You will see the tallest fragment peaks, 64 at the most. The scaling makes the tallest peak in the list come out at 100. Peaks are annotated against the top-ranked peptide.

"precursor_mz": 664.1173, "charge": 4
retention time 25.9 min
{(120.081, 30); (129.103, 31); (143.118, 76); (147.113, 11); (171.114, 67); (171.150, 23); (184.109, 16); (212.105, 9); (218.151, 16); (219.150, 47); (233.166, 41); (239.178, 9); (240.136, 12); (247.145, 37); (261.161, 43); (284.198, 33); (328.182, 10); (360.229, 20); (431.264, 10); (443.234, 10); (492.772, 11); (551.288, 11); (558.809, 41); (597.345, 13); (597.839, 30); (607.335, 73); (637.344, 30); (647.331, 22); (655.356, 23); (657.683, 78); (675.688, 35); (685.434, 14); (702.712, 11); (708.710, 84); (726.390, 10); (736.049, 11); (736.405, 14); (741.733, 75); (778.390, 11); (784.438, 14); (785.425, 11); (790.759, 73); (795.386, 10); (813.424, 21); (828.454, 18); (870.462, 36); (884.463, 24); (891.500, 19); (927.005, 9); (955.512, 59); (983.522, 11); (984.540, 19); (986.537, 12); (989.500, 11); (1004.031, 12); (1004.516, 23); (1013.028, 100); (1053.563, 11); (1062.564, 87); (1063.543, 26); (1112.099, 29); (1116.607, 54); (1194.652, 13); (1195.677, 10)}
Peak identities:
1013.028 y19²⁺
1062.564 y20²⁺
708.710 y20³⁺
143.118 a2
741.733 y21³⁺
790.759 y22³⁺
171.114 b2
955.512 y18²⁺
219.150 internal-FV-CO
261.161 internal-IF
233.166 internal-IF-CO
247.145 internal-FV
870.462 y16²⁺
675.688 y19³⁺
284.198 b3
129.103 y1-H2O
637.344 y18³⁺
120.081 immonium F
1112.099 y21²⁺
1004.516 y19-NH3²⁺
360.229 internal-VIF
828.454 y23³⁺
218.151 y2
685.434 y6
784.438 y14²⁺
1004.031 y19-H2O²⁺
147.113 y1
1053.563 y10-H2O
431.264 b4
927.005 y17²⁺
Best candidate: AVIFVVDGLGDRPDKNGNTPLKEAK
Est. probability: 99%
PTMs: none
Elemental formula: C117H193N33O37
Calculated monoisotopic mass: 2652.4235 Da
Bond coverage: 12 of 24
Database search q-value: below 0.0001
Neutral mass: 2652.440 Da
Stretches of unproven order: A1-V2, G10-D11, R12-T19, P20-E23
Looks chimeric with: EMEKYIPIVASAHETIR [z=3] - y5 655.356, y6 726.390, y7 813.424, y8 884.463

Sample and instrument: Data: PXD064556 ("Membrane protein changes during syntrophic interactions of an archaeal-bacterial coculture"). Species listed for the study: Nitratidesulfovibrio vulgaris str. Hildenborough and Methanococcus maripaludis S2. Recorded for this sample: material: whole cells; medium: CCMA medium, anaerobic, 37 °C; time: stationary phase. Proteolysis was carried out with trypsin. Acquisition: HCD on Orbitrap Exploris 480.